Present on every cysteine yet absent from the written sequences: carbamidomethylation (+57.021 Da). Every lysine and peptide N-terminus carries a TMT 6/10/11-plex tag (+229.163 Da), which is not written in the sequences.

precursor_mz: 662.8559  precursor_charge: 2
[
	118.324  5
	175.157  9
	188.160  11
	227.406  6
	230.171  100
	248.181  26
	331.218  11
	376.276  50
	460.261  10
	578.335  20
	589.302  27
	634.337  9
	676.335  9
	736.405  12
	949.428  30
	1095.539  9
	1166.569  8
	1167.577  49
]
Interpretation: TEESASDK - 99%
Mods: only the fixed ones; Monoisotopic mass: 1323.6924 Da; Precursor mass error: +3.7 ppm; Matched intensity: 67%; Backbone bonds with an ion: 6 of 7; Taxon: Mus musculus; Residues the ladder does not order: S6-D7
Identified fragments: 376.276 y1; 578.335 y3; 736.405 y5; 331.218 b1; 460.261 b2; 589.302 b3; 676.335 b4; 949.428 b7; 230.171 cleaved tag

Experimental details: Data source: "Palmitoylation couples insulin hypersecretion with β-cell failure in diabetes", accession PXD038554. Taxonomy: Mus musculus. Enzyme used for proteolysis: trypsin. The experiment used Q Exactive HF as its mass spectrometer.